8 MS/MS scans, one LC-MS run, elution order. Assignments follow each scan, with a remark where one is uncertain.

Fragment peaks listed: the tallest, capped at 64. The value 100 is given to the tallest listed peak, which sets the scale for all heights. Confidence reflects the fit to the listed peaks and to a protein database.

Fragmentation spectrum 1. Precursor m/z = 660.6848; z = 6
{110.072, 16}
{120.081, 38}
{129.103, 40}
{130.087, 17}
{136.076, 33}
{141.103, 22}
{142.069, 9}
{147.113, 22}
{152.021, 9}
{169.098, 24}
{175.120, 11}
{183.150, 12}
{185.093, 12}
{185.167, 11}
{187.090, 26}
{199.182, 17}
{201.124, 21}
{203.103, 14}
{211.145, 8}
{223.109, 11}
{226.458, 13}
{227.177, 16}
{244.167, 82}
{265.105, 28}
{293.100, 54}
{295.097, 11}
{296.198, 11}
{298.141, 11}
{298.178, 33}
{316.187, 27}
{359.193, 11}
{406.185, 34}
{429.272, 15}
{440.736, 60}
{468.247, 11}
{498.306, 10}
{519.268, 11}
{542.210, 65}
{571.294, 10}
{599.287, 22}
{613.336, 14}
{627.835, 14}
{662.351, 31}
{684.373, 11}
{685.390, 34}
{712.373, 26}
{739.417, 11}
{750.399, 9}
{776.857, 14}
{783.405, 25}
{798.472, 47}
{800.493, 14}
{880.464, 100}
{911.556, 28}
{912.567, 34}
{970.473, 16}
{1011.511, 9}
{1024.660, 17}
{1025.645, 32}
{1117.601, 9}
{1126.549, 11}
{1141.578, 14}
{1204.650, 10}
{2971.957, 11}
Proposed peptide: SKPGVPLISPPPHHDIYSIEDLAQLIYDLHQVNPR
P(correct): 0.60
Fragment assignments: 175.12 is y1 +R; 613.34 is y5; 750.40 is y6 +H; 1141.58 is y9 +YDL; 571.29 is y9 2+; 627.84 is y10 2+ +I; 684.37 is y11 2+ +L; 110.07 is immonium H; 136.08 is immonium Y

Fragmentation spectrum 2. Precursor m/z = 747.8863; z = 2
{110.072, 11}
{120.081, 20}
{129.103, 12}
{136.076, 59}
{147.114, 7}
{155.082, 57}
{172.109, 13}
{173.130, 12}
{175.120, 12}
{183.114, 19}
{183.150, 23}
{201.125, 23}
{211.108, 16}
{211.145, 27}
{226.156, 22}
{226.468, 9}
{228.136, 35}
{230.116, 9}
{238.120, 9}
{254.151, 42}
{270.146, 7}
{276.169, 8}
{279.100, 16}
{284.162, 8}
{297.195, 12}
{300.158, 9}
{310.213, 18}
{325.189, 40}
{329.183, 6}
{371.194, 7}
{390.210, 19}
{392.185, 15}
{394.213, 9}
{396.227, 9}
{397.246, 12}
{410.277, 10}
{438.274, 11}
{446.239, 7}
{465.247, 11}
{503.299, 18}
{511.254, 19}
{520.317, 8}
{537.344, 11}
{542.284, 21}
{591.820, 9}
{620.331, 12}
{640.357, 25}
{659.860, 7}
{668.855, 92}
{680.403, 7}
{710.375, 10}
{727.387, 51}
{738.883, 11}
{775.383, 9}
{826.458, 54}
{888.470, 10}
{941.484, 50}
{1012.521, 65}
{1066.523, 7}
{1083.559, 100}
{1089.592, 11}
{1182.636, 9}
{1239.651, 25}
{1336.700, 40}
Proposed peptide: GTPGVAADVSHINTR
P(correct): 0.99
Calculated monoisotopic mass: 1493.7587 Da
Backbone bonds with an ion: 13 of 14
Specificity: one end was not made by the enzyme
Residues whose order the peaks leave open: G1-T2
Fragment assignments: 175.12 is y1 +R; 276.17 is y2 +T; 390.21 is y3 +N; 503.30 is y4 +I; 640.36 is y5 +H; 727.39 is y6 +S; 826.46 is y7 +V; 941.48 is y8 +D; 1012.52 is y9 +A; 1083.56 is y10 +A; 542.28 is y10 2+; 1182.64 is y11 +V; 591.82 is y11 2+; 1239.65 is y12 +G; 620.33 is y12 2+; 1336.70 is y13 +P; 668.86 is y13 2+; 1066.52 is y10-NH3; 710.38 is y14-H2O 2+; 238.12 is b3-H2O; 394.21 is b5-H2O; 465.25 is b6-H2O; 228.14 is a3; 738.88 is parent-H2O 2+; 155.08 is internal-PG; 254.15 is internal-PGV; 325.19 is internal-PGVA; 329.18 is internal-INT; 396.23 is internal-PGVAA; 511.25 is internal-PGVAAD; 110.07 is immonium H

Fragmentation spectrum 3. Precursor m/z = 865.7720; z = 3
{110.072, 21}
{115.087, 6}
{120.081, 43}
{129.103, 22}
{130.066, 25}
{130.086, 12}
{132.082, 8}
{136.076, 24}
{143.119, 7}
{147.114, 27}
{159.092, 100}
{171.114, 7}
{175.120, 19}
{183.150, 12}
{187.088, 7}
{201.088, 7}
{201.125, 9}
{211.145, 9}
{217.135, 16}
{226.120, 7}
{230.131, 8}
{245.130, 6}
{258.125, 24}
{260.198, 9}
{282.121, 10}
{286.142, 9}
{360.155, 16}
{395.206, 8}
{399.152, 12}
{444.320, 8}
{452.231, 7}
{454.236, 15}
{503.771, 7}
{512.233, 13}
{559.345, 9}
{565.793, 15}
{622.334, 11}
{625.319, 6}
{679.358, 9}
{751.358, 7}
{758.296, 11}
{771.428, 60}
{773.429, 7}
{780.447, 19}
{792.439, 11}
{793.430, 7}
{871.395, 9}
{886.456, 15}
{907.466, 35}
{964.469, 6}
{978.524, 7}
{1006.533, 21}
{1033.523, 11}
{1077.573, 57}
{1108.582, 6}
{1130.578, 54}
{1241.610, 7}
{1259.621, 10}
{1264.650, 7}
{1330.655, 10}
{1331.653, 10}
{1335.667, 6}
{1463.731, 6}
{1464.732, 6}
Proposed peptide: SGHLGGLGIDVAWAEPFDPDDAILK selected as M+2
P(correct): 0.99
Calculated monoisotopic mass: 2592.2860 Da
Backbone bonds with an ion: 19 of 24
Residues whose order the peaks leave open: S1-H3, G6-L7, P19-D20, A22-I23
Fragment assignments: 147.11 is y1 +K; 260.20 is y2 +L; 444.32 is y4 +AI; 559.35 is y5 +D; 771.43 is y7 +PD; 886.46 is y8 +D; 1033.52 is y9 +F; 1130.58 is y10 +P; 565.79 is y10 2+; 1259.62 is y11 +E; 1330.66 is y12 +A; 282.12 is b3 +SGH; 395.21 is b4 +L; 452.23 is b5 +G; 622.33 is b7 +GL; 679.36 is b8 +G; 792.44 is b9 +I; 907.47 is b10 +D; 454.24 is b10 2+; 1006.53 is b11 +V; 503.77 is b11 2+; 1077.57 is b12 +A; 1463.73 is b15 +WAE; 129.10 is y1-H2O; 130.09 is y1-NH3; 1241.61 is y11-H2O; 143.12 is internal-LG-CO; 171.11 is internal-LG; 201.09 is internal-AE; 217.14 is internal-PF-CO; 230.13 is internal-AW-CO; 245.13 is internal-PF; 258.13 is internal-AW; 286.14 is internal-GID; 360.16 is internal-PFD; 399.15 is internal-PDDA; 625.32 is internal-PDDAIL; 110.07 is immonium H; 120.08 is immonium F; 159.09 is immonium W; 1331.65 is y12 isotope; 1464.73 is b15 isotope

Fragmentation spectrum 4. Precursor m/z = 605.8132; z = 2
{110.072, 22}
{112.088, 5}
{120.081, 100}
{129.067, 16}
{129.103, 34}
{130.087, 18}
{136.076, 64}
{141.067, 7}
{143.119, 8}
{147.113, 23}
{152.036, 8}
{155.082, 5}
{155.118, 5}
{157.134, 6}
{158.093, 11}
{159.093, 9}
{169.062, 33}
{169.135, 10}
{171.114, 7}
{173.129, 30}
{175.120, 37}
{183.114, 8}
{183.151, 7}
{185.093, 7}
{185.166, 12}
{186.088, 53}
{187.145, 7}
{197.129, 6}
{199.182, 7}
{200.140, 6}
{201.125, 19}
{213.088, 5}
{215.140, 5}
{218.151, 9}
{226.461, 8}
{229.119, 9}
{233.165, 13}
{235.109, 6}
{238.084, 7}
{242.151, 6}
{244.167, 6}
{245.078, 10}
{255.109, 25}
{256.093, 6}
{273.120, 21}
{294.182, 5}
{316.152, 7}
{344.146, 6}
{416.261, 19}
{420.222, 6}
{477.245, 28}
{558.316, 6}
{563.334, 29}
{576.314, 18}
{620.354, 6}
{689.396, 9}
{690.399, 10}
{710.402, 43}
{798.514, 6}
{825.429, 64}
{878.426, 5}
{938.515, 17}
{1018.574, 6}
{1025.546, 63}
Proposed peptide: GQSIDFFGALR
P(correct): 0.99
Calculated monoisotopic mass: 1209.6142 Da
Backbone bonds with an ion: 7 of 10
Specificity: one end was not made by the enzyme
Residues whose order the peaks leave open: G1-Q2, G8-L10
Fragment assignments: 175.12 is y1 +R; 416.26 is y4 +GAL; 563.33 is y5 +F; 710.40 is y6 +F; 825.43 is y7 +D; 938.52 is y8 +I; 1025.55 is y9 +S; 186.09 is b2 +GQ; 273.12 is b3 +S; 169.06 is b2-NH3; 255.11 is b3-H2O; 256.09 is b3-NH3; 158.09 is a2; 129.07 is internal-GA; 173.13 is internal-SI-CO; 183.11 is internal-SI-H2O; 201.13 is internal-SI; 229.12 is internal-ID; 242.15 is internal-GAL; 316.15 is internal-SID; 112.09 is immonium R-NH3; 120.08 is immonium F

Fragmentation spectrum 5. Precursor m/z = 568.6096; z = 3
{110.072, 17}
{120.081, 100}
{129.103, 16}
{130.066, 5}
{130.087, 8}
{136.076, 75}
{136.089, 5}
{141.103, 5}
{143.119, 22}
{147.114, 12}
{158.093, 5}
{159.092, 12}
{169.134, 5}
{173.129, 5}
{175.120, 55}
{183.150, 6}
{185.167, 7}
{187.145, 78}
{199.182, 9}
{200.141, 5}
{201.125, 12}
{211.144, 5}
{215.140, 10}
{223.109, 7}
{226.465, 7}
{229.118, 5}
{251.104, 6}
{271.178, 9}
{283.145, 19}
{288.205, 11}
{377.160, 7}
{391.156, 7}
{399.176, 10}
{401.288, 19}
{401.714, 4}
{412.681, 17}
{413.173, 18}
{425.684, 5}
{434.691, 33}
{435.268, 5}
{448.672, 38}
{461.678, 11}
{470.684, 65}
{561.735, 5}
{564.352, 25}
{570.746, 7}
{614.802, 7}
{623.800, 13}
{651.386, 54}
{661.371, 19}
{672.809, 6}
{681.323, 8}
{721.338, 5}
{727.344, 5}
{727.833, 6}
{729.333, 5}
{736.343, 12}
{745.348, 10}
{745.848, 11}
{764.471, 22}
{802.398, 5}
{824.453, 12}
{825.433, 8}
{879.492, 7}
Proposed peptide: TIQDSLEDISYLLR with a calcium ion in place of two protons (+37.947 Da) (unlocalised)
P(correct): 0.90
Fragment assignments: 175.12 is y1 +R; 288.21 is y2 +L; 401.29 is y3 +L; 564.35 is y4 +Y; 651.39 is y5 +S; 764.47 is y6 +I; 879.49 is y7 +D; 623.80 is y10 2+ +SLE[Cation:Ca]; 681.32 is y11 2+ +D; 745.35 is y12 2+ +Q; 215.14 is b2 +TI; 158.09 is y1-NH3; 271.18 is y2-NH3; 614.80 is y10-H2O 2+; 672.81 is y11-NH3 2+; 736.34 is y12-H2O 2+; 187.15 is a2; 173.13 is internal-SL-CO; 201.13 is internal-SL; 223.11 is internal-SY-CO; 229.12 is internal-DI; 251.10 is internal-SY; 136.08 is immonium Y; 745.85 is y12 2+ isotope

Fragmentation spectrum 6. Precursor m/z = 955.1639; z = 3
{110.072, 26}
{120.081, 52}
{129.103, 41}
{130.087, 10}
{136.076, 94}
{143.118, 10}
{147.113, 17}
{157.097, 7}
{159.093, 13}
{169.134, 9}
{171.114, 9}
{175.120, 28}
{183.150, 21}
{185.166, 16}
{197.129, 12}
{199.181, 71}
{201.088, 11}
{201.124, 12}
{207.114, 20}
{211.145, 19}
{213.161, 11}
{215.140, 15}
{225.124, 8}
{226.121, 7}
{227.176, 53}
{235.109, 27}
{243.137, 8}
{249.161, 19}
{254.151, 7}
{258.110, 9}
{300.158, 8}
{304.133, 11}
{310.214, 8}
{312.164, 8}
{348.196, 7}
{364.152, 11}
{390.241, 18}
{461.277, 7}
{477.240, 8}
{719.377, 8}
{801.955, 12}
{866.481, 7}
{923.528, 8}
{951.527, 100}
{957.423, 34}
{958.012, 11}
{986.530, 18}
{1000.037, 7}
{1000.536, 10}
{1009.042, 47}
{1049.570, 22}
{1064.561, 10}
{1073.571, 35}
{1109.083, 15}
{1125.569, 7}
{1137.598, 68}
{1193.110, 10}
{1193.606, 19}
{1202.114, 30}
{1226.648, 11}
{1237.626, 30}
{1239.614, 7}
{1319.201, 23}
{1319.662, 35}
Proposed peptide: LIYAEGAEN[Deamidated]GLEFTIVRPFNWIGPR
P(correct): 0.99
Calculated monoisotopic mass: 2862.4705 Da
Backbone bonds with an ion: 12 of 24
Residues whose order the peaks leave open: G10-L11, F13-R17, P18-P24
Fragment assignments: 175.12 is y1 +R; 986.53 is y8; 801.96 is y13 2+; 866.48 is y14 2+ +E; 951.53 is y16 2+ +GL; 1009.04 is y17 2+ +N[Deamidated]; 1073.57 is y18 2+ +E; 1109.08 is y19 2+ +A; 1137.60 is y20 2+ +G; 1202.11 is y21 2+ +E; 1237.63 is y22 2+ +A; 227.18 is b2 +LI; 390.24 is b3 +Y; 461.28 is b4 +A; 1000.04 is y17-H2O 2+; 1000.54 is y17-NH3 2+; 1064.56 is y18-H2O 2+; 1193.11 is y21-H2O 2+; 1193.61 is y21-NH3 2+; 199.18 is a2; 143.12 is internal-GL-CO; 171.11 is internal-GL; 185.17 is internal-IV-CO; 197.13 is internal-TI-H2O; 201.09 is internal-AE; 207.11 is internal-YA-CO; 213.16 is internal-IV; 215.14 is internal-TI; 225.12 is internal-LE-H2O; 235.11 is internal-YA; 243.14 is internal-LE; 258.11 is internal-AEG; 300.16 is internal-GLE; 348.20 is internal-IYA; 364.15 is internal-YAE; 477.24 is internal-IYAE; 120.08 is immonium F; 136.08 is immonium Y; 159.09 is immonium W

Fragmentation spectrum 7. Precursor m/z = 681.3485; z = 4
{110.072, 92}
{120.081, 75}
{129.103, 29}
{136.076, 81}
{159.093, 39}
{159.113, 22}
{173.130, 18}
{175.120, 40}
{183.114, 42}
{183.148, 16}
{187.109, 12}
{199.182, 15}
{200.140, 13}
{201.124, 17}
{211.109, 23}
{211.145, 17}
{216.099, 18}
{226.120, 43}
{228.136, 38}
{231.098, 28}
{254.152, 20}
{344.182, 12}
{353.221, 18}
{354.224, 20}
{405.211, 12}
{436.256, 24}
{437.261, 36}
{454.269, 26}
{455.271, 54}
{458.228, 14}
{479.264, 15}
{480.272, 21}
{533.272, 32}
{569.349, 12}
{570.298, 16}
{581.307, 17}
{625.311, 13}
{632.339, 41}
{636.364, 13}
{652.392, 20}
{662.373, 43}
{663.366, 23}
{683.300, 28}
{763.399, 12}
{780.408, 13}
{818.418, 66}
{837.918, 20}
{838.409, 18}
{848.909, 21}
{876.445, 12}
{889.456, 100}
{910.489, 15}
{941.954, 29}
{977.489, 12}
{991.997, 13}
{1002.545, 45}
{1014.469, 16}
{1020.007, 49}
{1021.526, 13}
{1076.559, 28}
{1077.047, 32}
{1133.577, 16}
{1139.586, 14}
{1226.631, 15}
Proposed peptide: LNTEILGVSVDSVFSHLAWVQTER, carrying a sodium ion in place of a proton (+21.982 Da) at an undetermined site
P(correct): 0.75
Could also be: INTEILGVSVDSVFSHLAWVQTER, carrying a sodium ion in place of a proton (+21.982 Da) at an undetermined site (0.15)
These differ only by I and L, which have the same mass.
Fragment assignments for the first candidate: 175.12 is y1 +R; 405.21 is y3 +TE; 533.27 is y4 +Q; 632.34 is y5 +V; 818.42 is y6 +W; 889.46 is y7 +A; 1002.55 is y8 +L; 1139.59 is y9 +H; 570.30 is y9 2+; 1226.63 is y10 +S; 780.41 is y13 2+ +SVF; 848.91 is y14 2+ +D[Cation:Na]; 941.95 is y16 2+ +SV; 1020.01 is y18 2+ +GV; 1076.56 is y19 2+ +L; 228.14 is b2 +LN; 458.23 is b4 +TE; 211.11 is b2-NH3; 910.49 is b9-NH3; 200.14 is a2; 159.11 is internal-VS-CO; 187.11 is internal-VS; 216.10 is internal-NT; 231.10 is internal-TE; 344.18 is internal-TEI; 110.07 is immonium H; 120.08 is immonium F; 159.09 is immonium W

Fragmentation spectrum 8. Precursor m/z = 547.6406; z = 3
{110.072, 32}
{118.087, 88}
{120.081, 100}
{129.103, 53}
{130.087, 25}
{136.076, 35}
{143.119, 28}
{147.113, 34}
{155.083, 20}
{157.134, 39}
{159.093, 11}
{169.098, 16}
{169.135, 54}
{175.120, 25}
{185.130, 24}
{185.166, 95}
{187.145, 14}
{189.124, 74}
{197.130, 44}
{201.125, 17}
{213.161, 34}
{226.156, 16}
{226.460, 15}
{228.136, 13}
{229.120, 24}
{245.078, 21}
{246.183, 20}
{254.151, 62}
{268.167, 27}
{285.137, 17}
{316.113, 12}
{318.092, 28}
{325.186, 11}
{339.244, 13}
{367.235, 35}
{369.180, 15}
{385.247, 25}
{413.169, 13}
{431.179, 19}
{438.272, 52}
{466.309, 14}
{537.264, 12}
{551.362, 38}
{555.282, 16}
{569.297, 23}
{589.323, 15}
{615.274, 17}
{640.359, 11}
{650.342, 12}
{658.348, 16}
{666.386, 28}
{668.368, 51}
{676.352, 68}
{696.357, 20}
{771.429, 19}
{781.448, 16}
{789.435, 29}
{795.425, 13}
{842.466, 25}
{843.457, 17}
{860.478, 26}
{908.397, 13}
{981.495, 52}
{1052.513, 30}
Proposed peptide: VGT[Dehydrated]LDSLLALSDDLVK
P(correct): 0.35
Could also be: VGTLDS[Dehydrated]LLALSDDLVK (0.25); VGTLD[Dehydrated]SLLALSDDLVK (0.25)
Positional isomers that this scan does not fully resolve.
Fragment assignments for the first candidate: 147.11 is y1 +K; 246.18 is y2 +V; 589.32 is y5 +DDL; 676.35 is y6 +S; 789.44 is y7 +L; 860.48 is y8 +A; 771.43 is y15 2+; 555.28 is b6; 668.37 is b7 +L; 781.45 is b8 +L; 130.09 is y1-NH3; 658.35 is y6-H2O; 842.47 is y8-H2O; 843.46 is y8-NH3; 537.26 is b6-H2O; 129.10 is a2; 254.15 is internal-GT[Dehydrated]L; 318.09 is internal-SDD; 369.18 is internal-GT[Dehydrated]LD; 385.25 is internal-SLLA; 431.18 is internal-LSDD

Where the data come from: Cleaved with trypsin. Frag. method: HCD.